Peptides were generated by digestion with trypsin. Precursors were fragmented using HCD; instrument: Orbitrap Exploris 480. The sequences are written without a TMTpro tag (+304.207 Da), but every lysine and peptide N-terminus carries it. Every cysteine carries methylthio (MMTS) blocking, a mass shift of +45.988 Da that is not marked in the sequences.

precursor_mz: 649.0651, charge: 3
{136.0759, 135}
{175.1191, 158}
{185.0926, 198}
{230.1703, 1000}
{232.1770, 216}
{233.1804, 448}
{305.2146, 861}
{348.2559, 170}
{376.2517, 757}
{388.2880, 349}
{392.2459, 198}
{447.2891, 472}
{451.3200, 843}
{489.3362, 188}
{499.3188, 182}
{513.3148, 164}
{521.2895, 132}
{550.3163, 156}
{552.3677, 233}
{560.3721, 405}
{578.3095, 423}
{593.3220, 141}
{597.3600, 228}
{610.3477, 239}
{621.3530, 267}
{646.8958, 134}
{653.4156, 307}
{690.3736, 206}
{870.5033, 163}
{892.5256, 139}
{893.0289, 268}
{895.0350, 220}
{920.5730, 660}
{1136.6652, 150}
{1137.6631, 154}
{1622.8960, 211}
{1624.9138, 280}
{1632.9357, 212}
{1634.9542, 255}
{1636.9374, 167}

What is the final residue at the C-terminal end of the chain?
K = lysine.

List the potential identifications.
SSNKPAVTTK
Confidence: 0.99

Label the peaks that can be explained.
m/z 305.2146: cleaved tag
m/z 392.2459: b1
m/z 451.3200: y1
m/z 513.3148: b4++
m/z 552.3677: y2
m/z 593.3220: b3
m/z 597.3600: b6++
m/z 646.8958: b7++
m/z 653.4156: y3
m/z 920.5730: y6

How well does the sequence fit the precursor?
From the calculated m/z, 649.0681, an error of -4.7 ppm follows.

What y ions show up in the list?
y1, y2, y3 and y6.

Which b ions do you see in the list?
b1, b3, b4, b6 and b7.

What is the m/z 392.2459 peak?
The ion b1 accounts for m/z 392.2459: the first residue (S), charge 1+.